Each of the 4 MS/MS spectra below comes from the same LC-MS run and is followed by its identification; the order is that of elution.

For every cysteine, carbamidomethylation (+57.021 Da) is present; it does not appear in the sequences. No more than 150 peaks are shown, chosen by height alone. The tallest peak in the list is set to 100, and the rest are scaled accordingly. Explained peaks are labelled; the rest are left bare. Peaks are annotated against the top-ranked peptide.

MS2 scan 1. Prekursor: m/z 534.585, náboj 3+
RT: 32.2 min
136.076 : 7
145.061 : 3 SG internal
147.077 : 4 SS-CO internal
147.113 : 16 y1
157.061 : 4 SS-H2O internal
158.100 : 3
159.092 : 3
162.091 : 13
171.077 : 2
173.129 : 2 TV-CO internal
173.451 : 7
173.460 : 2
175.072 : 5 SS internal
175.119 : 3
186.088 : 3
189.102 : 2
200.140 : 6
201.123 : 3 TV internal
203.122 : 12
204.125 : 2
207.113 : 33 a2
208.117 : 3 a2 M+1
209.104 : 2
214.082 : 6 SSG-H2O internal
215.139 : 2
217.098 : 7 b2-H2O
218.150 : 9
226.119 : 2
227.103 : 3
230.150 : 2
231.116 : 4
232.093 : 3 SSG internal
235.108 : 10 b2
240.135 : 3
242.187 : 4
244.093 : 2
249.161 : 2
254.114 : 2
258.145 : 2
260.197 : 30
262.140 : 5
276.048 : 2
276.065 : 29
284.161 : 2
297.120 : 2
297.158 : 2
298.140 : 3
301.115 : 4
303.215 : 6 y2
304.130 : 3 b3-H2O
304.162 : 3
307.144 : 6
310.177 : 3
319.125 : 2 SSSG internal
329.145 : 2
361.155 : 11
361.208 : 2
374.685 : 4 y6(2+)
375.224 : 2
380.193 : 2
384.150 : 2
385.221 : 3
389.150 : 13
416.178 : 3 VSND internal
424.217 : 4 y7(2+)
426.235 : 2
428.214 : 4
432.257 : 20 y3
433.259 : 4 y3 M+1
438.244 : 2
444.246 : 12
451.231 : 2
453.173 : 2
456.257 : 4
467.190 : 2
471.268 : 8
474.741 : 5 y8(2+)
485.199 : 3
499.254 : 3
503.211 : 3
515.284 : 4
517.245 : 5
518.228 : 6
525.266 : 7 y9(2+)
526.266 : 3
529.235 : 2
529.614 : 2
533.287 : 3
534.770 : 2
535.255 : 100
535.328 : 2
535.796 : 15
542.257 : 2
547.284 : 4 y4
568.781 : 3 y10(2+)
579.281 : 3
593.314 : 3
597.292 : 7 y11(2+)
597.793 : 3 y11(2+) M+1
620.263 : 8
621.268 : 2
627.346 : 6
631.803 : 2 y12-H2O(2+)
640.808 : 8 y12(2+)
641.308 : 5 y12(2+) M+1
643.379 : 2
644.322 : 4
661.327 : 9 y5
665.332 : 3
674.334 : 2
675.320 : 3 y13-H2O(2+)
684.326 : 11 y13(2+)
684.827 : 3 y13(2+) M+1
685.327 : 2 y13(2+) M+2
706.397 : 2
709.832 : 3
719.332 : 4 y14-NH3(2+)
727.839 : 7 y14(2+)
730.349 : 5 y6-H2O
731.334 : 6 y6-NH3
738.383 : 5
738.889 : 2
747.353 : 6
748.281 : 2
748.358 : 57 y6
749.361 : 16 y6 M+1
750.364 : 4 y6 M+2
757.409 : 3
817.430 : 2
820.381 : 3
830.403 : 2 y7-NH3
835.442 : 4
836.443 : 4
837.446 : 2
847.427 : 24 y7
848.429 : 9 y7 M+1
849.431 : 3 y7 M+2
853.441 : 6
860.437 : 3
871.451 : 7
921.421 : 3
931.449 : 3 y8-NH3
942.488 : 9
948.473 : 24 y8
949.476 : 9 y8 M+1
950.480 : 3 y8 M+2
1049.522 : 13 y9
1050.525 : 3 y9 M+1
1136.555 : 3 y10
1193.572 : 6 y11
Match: FSSSGSTTVSNDERK (99%)
Elemental formula: C64H104N20O28 | Monoisotopic mass: 1600.7329 Da | Intensity explained: 44% | Taxon: Fusobacterium nucleatum
Further peaks fit a co-eluting peptide: MVELHAHTK/2 at m/z 533.28, with b2 231.116, y3 385.221, y4 456.257, y5 593.314, y6 706.397, y7 835.442

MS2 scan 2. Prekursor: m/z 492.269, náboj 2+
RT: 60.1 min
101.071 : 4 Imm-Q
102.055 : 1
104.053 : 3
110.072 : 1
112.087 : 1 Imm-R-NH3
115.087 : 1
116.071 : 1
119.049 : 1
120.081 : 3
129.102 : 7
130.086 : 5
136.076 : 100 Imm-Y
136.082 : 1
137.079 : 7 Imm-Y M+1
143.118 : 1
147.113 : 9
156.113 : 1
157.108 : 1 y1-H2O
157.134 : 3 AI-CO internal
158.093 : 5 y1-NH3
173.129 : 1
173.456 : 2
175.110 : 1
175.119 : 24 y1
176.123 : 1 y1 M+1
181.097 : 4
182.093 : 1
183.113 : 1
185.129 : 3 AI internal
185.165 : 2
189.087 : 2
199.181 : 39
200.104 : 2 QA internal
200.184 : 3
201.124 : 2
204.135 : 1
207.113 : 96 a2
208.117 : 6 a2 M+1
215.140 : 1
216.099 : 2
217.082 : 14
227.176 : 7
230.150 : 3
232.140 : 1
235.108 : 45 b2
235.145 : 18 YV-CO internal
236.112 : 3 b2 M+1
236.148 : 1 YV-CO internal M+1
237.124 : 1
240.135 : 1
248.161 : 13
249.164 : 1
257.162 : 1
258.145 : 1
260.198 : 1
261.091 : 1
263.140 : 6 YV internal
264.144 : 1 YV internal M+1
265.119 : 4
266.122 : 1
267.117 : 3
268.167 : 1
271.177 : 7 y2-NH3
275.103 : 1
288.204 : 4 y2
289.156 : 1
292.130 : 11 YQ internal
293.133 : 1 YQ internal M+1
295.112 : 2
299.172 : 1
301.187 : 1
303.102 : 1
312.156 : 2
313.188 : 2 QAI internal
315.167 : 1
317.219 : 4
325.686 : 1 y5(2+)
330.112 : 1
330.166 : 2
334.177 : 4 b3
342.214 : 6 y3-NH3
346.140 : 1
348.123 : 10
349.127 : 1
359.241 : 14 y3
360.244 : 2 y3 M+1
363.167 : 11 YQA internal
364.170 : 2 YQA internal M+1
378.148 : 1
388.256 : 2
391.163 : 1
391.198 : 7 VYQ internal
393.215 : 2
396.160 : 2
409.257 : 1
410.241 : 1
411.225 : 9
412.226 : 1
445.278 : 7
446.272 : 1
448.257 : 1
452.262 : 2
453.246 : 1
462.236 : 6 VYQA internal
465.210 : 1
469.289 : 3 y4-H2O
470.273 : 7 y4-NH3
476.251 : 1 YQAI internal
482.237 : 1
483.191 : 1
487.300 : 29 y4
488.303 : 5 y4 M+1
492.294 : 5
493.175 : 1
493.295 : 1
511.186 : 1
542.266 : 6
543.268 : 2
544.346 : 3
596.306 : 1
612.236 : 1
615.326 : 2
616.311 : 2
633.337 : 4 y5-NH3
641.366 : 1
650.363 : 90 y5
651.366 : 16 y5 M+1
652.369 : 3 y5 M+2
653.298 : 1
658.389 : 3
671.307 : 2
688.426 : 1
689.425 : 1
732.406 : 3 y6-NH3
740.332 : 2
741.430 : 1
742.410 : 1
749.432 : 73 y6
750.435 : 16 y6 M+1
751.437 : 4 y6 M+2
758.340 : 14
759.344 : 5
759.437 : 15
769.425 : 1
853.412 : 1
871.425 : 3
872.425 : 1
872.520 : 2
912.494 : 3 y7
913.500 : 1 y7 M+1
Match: AYVYQAIR (99%)
Elemental formula: C46H70N12O12 | Monoisotopic mass: 982.5236 Da | Intensity explained: 69% | Taxon: Fusobacterium nucleatum
Further peaks fit a co-eluting peptide: LLSEMYTK/2 at m/z 492.76, with y1 147.113, b2 227.176, y2 248.161, y3 411.225, y4 542.266, y5 671.307, y6 758.340, y7 871.425

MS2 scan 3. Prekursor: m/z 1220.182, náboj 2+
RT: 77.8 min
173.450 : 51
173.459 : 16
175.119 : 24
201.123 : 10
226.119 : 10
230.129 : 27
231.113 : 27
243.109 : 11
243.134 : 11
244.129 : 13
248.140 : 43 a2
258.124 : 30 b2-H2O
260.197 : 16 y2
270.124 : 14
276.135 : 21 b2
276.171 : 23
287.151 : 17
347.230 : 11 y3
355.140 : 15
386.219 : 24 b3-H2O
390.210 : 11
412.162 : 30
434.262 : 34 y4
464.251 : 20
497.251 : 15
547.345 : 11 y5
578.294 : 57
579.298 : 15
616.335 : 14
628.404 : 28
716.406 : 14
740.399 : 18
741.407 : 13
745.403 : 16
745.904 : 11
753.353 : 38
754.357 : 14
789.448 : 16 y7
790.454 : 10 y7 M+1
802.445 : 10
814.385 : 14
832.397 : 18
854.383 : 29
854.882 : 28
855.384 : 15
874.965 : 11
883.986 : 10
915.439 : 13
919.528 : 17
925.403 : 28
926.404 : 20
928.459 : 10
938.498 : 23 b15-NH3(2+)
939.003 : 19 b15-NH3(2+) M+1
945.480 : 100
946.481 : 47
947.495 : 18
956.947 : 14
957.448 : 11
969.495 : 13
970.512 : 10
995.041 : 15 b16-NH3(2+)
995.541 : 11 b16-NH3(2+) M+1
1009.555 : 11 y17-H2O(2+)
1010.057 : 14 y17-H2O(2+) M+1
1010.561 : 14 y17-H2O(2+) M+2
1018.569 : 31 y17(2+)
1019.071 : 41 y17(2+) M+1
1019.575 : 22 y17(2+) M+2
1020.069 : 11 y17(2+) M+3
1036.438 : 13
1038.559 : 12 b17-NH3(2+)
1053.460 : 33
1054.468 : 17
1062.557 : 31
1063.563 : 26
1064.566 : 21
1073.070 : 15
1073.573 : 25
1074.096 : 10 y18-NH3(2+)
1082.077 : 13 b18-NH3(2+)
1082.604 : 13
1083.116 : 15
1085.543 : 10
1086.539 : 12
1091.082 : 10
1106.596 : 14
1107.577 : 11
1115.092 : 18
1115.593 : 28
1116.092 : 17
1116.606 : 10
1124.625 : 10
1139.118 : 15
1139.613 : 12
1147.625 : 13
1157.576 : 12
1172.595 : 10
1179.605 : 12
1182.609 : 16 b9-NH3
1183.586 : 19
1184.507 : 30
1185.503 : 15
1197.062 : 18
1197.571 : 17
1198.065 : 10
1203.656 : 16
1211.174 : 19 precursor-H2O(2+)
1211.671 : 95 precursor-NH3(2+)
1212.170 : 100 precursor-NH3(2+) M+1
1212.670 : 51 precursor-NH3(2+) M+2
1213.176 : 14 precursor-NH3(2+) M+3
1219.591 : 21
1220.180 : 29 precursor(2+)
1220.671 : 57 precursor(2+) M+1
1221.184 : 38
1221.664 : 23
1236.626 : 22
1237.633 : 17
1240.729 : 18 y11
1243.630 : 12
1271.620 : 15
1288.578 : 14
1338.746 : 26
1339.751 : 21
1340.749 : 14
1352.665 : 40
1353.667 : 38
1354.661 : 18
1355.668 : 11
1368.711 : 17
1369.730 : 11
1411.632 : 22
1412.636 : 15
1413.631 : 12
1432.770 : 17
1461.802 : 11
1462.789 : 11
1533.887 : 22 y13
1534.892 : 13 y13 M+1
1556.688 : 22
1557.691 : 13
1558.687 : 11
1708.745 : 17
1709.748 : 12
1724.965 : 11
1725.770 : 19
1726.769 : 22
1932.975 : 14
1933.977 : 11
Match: QFKPLYEHRPQLINQISSIK (90%)
Elemental formula: C112H179N31O30 | Monoisotopic mass: 2438.3434 Da | Intensity explained: 29% | Taxon: Fusobacterium nucleatum

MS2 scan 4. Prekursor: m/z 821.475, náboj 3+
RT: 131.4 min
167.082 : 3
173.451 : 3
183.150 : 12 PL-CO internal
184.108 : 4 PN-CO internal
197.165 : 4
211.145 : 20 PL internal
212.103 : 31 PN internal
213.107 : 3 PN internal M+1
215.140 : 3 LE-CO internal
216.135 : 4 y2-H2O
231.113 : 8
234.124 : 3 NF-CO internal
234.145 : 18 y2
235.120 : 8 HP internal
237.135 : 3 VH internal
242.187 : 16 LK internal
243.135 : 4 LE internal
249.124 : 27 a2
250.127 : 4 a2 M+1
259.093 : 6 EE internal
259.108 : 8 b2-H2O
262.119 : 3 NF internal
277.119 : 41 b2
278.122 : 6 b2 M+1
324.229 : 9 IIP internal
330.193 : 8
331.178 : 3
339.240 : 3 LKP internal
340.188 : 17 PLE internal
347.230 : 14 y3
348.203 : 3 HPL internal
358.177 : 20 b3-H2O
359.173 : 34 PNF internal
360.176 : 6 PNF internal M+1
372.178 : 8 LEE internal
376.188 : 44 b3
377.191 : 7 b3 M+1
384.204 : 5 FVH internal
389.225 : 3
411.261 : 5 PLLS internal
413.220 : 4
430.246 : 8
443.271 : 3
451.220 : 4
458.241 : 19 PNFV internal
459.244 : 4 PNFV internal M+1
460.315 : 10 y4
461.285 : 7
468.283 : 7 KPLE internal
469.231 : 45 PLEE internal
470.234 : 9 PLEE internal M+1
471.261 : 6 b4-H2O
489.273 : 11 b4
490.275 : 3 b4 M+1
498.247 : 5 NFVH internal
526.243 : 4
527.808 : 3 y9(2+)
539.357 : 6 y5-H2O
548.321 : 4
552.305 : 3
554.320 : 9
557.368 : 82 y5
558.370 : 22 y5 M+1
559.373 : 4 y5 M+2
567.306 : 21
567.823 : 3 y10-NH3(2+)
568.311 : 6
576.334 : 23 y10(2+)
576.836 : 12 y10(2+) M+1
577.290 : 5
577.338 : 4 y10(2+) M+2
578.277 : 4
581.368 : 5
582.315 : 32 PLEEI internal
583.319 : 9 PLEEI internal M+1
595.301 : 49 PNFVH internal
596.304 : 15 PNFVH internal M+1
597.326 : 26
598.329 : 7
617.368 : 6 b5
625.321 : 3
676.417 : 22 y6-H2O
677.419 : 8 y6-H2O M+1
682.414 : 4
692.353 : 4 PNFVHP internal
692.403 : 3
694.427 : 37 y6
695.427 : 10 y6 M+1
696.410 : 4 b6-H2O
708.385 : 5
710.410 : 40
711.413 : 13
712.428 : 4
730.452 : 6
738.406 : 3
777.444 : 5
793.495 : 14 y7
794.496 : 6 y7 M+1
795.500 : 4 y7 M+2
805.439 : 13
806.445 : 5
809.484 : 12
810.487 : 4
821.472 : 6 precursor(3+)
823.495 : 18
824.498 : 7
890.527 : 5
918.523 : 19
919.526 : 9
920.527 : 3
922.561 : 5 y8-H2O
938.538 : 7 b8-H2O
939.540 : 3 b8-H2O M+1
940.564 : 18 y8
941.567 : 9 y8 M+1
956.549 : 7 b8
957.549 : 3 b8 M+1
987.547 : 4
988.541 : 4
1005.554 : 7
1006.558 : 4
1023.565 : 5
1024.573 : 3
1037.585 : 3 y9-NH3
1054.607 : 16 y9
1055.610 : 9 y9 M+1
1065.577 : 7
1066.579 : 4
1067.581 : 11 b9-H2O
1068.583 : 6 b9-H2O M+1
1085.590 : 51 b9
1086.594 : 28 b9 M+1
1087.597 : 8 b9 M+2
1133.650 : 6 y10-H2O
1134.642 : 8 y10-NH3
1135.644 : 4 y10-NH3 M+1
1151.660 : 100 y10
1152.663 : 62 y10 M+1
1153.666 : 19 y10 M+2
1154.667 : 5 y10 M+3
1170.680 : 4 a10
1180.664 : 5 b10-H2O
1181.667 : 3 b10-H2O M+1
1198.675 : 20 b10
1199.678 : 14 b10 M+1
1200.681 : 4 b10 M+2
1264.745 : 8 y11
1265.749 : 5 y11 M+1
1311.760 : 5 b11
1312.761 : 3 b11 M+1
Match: EFVLKPLEEIIPNFVHPLLSK (99%)
Elemental formula: C119H188N26O30 | Monoisotopic mass: 2461.3985 Da | Intensity explained: 78% | Taxon: Fusobacterium nucleatum

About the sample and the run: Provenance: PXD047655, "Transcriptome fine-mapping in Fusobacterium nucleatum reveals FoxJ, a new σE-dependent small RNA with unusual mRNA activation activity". The biological source of the sample is Fusobacterium nucleatum subsp. nucleatum ATCC 23726. Sample conditions: strain: ATCC 23726; material: cells; genome: NZ_CP028109.1. Enzyme: trypsin. Measured on Orbitrap Fusion (HCD).